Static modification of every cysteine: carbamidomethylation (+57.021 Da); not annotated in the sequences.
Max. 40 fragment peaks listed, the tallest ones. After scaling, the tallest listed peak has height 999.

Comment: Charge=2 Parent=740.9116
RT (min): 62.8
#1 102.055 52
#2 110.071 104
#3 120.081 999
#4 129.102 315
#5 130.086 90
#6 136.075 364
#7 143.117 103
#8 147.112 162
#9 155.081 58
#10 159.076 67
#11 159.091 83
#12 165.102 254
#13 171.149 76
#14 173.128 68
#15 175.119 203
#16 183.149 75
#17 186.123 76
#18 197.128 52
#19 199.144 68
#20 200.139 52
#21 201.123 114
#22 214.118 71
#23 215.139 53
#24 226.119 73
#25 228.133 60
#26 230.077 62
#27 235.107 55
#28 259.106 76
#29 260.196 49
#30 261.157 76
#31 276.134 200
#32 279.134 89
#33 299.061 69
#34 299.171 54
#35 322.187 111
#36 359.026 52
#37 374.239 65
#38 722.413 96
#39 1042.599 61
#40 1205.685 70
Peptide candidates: {"FQYGTVANLILNK": "90%"}
PTMs: none; Calculated monoisotopic mass: 1479.8086 Da; Intensity explained: 58%; Bond coverage: 4 of 12; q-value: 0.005; Source protein: Importin N-terminal domain-containing protein (PHATRDRAFT_18067, B7FRZ4); Neutral mass: 1479.809 Da
Peak identities:
- immonium F, 120.08
- immonium Y, 136.08
- y1-H2O, 129.10
- b2, 276.13
- y1, 147.11
- int TV, 201.12
- y1-NH3, 130.09
- y2, 261.16
- b2-NH3, 259.11
- y11, 1205.69
- int TV-CO, 173.13
- int GT, 159.08
- y3, 374.24
- int NL, 228.13
- int ANL, 299.17
- int NL-CO, 200.14

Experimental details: Source species: Phaeodactylum tricornutum. Recorded for this sample: material: cells. Protease: trypsin. Recorded on Q Exactive Plus.